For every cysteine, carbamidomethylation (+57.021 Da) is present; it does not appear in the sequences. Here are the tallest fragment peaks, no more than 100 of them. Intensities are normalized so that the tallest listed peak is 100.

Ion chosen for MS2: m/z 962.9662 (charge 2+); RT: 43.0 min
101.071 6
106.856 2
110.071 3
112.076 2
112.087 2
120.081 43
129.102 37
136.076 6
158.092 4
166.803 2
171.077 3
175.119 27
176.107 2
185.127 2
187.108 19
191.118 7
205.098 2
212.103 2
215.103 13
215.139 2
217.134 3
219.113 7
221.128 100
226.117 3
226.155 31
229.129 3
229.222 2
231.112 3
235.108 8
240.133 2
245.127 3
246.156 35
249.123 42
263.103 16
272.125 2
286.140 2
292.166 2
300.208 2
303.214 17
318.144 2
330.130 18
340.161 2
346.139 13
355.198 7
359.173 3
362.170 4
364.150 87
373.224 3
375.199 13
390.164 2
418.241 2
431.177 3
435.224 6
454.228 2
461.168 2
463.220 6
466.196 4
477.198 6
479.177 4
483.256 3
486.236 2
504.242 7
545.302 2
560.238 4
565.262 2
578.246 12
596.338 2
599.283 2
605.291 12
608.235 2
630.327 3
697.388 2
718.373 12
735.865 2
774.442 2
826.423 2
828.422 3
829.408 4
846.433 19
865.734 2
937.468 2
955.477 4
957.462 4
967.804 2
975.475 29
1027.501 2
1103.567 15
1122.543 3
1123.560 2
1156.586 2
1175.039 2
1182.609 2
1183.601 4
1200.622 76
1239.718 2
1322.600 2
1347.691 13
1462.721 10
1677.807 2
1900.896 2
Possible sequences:
- TFDVDFPKEQLTEEAR [99%]
Mods: none | Chemical formula: C85H129N21O30 | Theoretical neutral mass: 1923.9214 Da | Precursor mass error: -1.9 ppm | Cleavages seen: 14 of 15 | From protein: DnaJ homolog subfamily B member 11 (DNAJB11, Q9UBS4) | Organism: Homo sapiens | Precursor neutral mass: 1923.918 Da | Order taken from the database: T1-F2
What each peak is: 101.071 is immonium Q; 112.087 is immonium R-NH3; 120.081 is immonium F; 158.092 is y1-NH3; 175.119 is y1; 187.108 is internal-DV-CO; 215.103 is internal-DV; 215.139 is internal-LT; 217.134 is internal-FP-CO; 221.128 is a2; 226.155 is internal-PK; 229.129 is y2-NH3; 231.112 is b2-H2O; 235.108 is internal-FD-CO; 245.127 is internal-FP; 246.156 is y2; 249.123 is b2; 263.103 is internal-FD; 330.130 is internal-DVD; 346.139 is b3-H2O; 355.198 is internal-PKE; 362.170 is internal-FDV; 364.150 is b3; 373.224 is internal-FPK; 375.199 is y3; 431.177 is internal-TEEA; 435.224 is a4; 463.220 is b4; 477.198 is internal-FDVD; 483.256 is internal-PKEQ; 486.236 is y4-H2O; 504.242 is y4; 560.238 is b5-H2O; 578.246 is b5; 596.338 is internal-PKEQL; 605.291 is y5; 697.388 is internal-PKEQLT; 718.373 is y6; 828.422 is y7-H2O; 829.408 is y7-NH3; 846.433 is y7; 957.462 is y8-H2O; 975.475 is y8; 1103.567 is y9; 1182.609 is y10-H2O; 1183.601 is y10-NH3; 1200.622 is y10; 1347.691 is y11; 1462.721 is y12

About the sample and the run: The sample originates from Homo sapiens. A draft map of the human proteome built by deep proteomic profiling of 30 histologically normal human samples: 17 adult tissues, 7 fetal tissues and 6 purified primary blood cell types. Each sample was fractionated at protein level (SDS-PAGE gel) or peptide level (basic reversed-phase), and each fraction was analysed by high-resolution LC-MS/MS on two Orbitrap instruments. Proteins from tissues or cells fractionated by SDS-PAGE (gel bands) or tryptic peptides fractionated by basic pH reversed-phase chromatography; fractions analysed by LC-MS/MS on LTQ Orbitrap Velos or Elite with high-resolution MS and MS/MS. The sample: clinical group: histologically normal; time: adult; material: B cells; extract: basic reversed-phase peptide fractionation; method: basic reversed-phase fractionation, LTQ Orbitrap Velos; fraction: 30. The spectra were recorded with HCD fragmentation.